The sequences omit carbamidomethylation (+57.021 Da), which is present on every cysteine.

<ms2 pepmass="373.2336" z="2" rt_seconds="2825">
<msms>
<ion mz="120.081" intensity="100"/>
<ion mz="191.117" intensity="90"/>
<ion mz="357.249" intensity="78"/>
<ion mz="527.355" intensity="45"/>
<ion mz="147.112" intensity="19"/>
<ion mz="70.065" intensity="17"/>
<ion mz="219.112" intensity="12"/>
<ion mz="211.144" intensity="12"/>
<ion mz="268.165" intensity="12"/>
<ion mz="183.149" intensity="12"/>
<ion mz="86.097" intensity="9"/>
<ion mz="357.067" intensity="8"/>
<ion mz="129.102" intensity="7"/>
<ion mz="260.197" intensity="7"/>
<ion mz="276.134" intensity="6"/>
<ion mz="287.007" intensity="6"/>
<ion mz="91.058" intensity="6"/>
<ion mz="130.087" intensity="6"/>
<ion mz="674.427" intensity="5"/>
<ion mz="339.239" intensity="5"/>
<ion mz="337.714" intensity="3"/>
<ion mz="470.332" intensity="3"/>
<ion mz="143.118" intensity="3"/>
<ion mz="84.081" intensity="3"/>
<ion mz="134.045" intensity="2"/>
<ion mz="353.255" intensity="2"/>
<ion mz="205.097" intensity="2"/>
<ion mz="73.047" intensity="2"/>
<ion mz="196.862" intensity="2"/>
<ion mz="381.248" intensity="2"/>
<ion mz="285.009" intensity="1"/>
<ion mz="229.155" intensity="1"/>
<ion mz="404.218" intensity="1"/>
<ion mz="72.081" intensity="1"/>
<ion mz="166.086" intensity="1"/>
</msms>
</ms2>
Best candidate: AFGLPLK (near certain)
Modifications: none
Calculated mass: 744.4534 Da
Precursor mass error: -1.0 ppm
Share of listed intensity explained: 92%
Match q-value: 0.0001
Source protein: MoaB/Mog domain-containing protein (SMACR_09274, A0A8S8ZH58)
Location: 60-66
Species: Sordaria macrospora
Ions assigned: 70.07 Imm-P | 84.08 Imm-K-NH3 | 86.10 Imm-L/I | 120.08 Imm-F | 129.10 y1-H2O | 130.09 y1-NH3 | 147.11 y1 | 183.15 internal-LP-CO | 191.12 a2 | 205.10 internal-FG | 211.14 internal-LP | 219.11 b2 | 260.20 y2 | 268.17 internal-GLP | 276.13 b3 | 337.71 y6²⁺ | 339.24 y3-H2O | 357.25 y3 | 381.25 internal-GLPL | 470.33 y4 | 527.36 y5 | 674.43 y6

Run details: Origin (species): Sordaria macrospora. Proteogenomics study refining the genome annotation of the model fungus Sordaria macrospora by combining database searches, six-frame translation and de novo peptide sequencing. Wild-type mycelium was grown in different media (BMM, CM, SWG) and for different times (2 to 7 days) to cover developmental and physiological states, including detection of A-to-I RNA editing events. Sample details: strain: R19027 (wild type); genotype: wild type; genome: PRJNA391581; material: mycelium; time: 7 days; medium: BMM liquid medium; method: trypsin digestion, pH 8. Cleavage enzyme: trypsin.